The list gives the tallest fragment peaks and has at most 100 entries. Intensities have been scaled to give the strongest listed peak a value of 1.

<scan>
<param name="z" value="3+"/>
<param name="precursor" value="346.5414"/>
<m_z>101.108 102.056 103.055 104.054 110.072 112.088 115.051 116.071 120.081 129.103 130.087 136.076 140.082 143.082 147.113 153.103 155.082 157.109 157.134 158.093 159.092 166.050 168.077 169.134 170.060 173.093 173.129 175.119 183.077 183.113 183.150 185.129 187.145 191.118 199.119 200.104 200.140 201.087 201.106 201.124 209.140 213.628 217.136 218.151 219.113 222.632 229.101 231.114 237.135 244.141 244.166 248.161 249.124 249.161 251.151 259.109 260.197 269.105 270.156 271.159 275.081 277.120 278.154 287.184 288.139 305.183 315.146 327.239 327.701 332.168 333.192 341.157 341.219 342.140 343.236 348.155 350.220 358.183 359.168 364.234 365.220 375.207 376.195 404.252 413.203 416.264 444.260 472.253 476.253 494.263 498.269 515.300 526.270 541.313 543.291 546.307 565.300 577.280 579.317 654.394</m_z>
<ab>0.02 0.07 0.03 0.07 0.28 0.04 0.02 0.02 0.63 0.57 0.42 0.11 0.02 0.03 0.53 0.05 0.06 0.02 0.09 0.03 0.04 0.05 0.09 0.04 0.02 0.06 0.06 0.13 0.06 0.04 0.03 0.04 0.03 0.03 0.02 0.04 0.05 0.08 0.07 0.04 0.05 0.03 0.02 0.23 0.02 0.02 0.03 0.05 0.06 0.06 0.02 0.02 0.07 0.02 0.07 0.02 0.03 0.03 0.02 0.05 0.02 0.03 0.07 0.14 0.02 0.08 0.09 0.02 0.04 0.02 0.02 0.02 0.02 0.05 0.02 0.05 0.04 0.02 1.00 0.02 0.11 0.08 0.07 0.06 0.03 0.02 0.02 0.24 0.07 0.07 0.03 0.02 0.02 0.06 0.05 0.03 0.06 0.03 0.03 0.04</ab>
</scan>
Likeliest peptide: AQALLHVSAK
Probability correct: 99%
Mods: none
Formula: C46H80N14O13
Theoretical neutral mass: 1036.6029 Da
Mass error: -0.5 ppm
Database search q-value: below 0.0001
Protein match: Peptide chain release factor 3 (NCU07021, Q7S9B4)
Residues: 430-439
Protein's organism: Neurospora crassa
Precursor neutral mass: 1036.602 Da
Stretches of unproven order: A1-Q2, A3-L4
Fragment assignments:
- 129.10: y(1)-H2O+
- 147.11: y(1)+
- 130.09: y(1)-NH3+
- 110.07: immonium H
- 218.15: y(2)+
- 305.18: y(3)+
- 404.25: y(4)+
- 541.31: y(5)+
- 183.08: b(2)-NH3+
- 271.16: y(5)++
- 200.14: y(2)-H2O+
- 350.22: LHV internal
- 200.10: b(2)+
- 654.39: y(6)+
- 201.12: y(2)-NH3+
- 327.70: y(6)++
- 101.11: immonium K
- 364.23: LLH internal

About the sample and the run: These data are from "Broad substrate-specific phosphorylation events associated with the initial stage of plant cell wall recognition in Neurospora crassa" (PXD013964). The sample comes from Neurospora crassa. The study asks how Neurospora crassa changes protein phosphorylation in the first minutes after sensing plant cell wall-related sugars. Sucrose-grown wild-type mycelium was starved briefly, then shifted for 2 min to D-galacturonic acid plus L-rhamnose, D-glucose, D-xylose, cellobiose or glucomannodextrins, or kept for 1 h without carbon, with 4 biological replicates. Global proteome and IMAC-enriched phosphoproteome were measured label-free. The protease here was trypsin. Data were collected on Q Exactive.